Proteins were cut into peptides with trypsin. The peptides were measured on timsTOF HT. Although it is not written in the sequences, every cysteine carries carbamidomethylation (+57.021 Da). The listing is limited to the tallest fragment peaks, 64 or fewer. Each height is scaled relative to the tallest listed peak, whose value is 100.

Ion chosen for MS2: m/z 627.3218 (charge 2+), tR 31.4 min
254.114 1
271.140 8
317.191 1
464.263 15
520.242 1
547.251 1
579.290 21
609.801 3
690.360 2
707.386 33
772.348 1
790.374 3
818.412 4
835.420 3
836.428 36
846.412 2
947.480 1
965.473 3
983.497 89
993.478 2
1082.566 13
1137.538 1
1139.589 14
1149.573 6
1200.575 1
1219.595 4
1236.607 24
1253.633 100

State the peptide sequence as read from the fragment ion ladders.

Precursor neutral mass is 1252.629 Da (m/z 627.3218, charge state 2+).

The y series goes from the C-terminus, and its starting value is water plus a proton (19.018):
y? 317.191: +298.173 = a stretch that the mass alone does not identify
y? 464.263: +147.072 = F
y? 579.290: +115.027 = D
y? 707.386: +128.096 = K
y? 836.428: +129.042 = E
y? 983.497: +147.069 = F
y? 1082.566: +99.069 = V
y? 1139.589: +57.023 = G
Beyond the last y ion, up to the whole peptide (MH+): 114.05 = N

b ions, from the N-terminus, starting at a proton (1.007):
b? 271.140: +270.133 = perhaps N + R (order unknown)
b? 547.251: +276.111 = perhaps E + F (order unknown)
b? 790.374: +243.123 = perhaps D + K, or R + S (order unknown)

Combined: NGVFEKDF{298.173}. These steps give only the mass of each gap.

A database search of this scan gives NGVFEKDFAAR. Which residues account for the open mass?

298.173 Da is AAR, whose residues add up to 298.175.
The whole peptide comes to 1252.620 Da, against 1252.629 measured.

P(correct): 99%
Assigned peaks: [(317.191, "y3"), (464.263, "y4"), (579.290, "y5"), (707.386, "y6"), (836.428, "y7"), (983.497, "y8"), (1082.566, "y9"), (1139.589, "y10"), (271.140, "b3"), (547.251, "b5"), (790.374, "b7"), (690.360, "y6-NH3"), (818.412, "y7-H2O"), (254.114, "b3-NH3"), (1253.633, "parent"), (520.242, "internal FEKD")]